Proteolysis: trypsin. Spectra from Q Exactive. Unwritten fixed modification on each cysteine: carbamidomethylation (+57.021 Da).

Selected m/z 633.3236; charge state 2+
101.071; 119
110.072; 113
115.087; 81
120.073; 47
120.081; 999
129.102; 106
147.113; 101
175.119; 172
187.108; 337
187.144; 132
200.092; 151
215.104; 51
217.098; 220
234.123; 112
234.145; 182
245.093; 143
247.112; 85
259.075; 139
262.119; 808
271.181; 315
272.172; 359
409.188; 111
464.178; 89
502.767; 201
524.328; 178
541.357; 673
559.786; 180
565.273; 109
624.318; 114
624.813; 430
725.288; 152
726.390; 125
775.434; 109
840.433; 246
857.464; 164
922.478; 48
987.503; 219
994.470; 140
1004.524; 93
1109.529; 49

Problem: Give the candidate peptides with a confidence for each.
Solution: FNFNSDLRPR 0.99

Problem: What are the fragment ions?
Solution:
175.119  y1
272.172  y2
541.357  y4
857.464  y7
1004.524  y8
502.767  y8 2+
559.786  y9 2+
262.119  b2
409.188  b3
725.288  b6
994.470  b8
524.328  y4-NH3
726.390  y6-NH3
840.433  y7-NH3
987.503  y8-NH3
245.093  b2-NH3
234.123  a2
624.318  precursor-H2O 2+
624.813  precursor-NH3 2+
464.178  FNSD internal
120.081  immonium F

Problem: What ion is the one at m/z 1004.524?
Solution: m/z 1004.524 = y8; the last 8 residues (FNSDLRPR), charge 1+.

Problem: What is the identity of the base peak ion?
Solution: m/z 120.081, ion immonium F, the immonium ion of phenylalanine.